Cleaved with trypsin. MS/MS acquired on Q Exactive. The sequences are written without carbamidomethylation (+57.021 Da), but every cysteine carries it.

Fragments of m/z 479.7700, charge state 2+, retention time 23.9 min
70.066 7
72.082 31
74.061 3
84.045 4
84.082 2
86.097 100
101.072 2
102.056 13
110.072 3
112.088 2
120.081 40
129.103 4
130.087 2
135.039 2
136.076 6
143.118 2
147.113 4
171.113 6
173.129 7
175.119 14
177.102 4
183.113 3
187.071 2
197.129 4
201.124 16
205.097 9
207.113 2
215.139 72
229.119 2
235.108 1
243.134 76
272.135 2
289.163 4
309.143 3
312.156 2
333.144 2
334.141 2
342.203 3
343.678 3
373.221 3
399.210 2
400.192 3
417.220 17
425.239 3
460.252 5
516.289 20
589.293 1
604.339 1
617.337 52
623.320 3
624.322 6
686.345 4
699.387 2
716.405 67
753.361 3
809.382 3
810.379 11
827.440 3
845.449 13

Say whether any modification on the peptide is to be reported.
No reportable modification.

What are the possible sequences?
LEVTVQNR (99%)

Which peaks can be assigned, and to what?
V immonium = 72.082, T immonium = 74.061, E-H2O immonium = 84.045, L/I immonium = 86.097, Q immonium = 101.072, E immonium = 102.056, R-NH3 immonium = 112.088, VT-CO internal = 173.129, y1 = 175.119, VT-H2O internal = 183.113, VT internal = 201.124, a2 = 215.139, EV internal = 229.119, b2 = 243.134, y2-NH3 = 272.135, y2 = 289.163, b3 = 342.203, y3-H2O = 399.210, y3-NH3 = 400.192, y3 = 417.220, b4-H2O = 425.239, y4 = 516.289, y5 = 617.337, y6 = 716.405, y7-H2O = 827.440, y7 = 845.449
Likely also present: FGEYSPTR/2 at m/z 478.73, with b2 = 205.097, b3 = 334.141, y3 = 373.221, y4 = 460.252, y5 = 623.320, y7 = 809.382